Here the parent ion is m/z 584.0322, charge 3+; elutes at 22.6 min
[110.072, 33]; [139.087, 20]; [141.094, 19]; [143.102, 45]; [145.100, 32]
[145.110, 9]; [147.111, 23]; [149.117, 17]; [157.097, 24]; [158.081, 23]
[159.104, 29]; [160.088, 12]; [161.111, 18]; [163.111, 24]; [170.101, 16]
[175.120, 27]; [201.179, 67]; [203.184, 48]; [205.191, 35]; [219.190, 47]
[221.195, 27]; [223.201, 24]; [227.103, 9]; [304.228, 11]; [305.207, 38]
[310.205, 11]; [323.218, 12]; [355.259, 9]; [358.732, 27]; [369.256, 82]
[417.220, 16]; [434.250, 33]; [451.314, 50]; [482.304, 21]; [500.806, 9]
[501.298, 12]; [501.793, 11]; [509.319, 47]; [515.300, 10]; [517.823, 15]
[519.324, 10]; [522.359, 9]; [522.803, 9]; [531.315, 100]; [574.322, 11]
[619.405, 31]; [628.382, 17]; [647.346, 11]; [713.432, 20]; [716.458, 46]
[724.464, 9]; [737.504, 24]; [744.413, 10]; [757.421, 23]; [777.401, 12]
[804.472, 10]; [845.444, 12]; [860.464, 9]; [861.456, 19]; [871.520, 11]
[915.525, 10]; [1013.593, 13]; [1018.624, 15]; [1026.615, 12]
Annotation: y1 at 451.31, y3++ at 323.22, y4 at 716.46, y4++ at 358.73, y7 at 1013.59, b1 at 737.50, b1++ at 369.26, b4++ at 517.82, y3-NH3 at 628.38, b4-NH3++ at 509.32
Interpretation: [iTRAQ8plex]-K[iTRAQ8plex]EAPAPPK[iTRAQ8plex] (confidence 80%)
Neutral mass: 1749.075 Da

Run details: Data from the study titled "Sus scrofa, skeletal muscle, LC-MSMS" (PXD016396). Species: Sus scrofa domesticus. Experimental condition: run type: fraction series; strain: Duroc x Landrace x Large White crossbred; material: longissimus dorsi skeletal muscle; multiplexed diets: control (1.31% lysine), lysine deficiency (0.83% lysine), lysine rescue, pooled reference; fraction: 10. The enzyme used for digestion was trypsin. These are HCD spectra acquired on Orbitrap Fusion.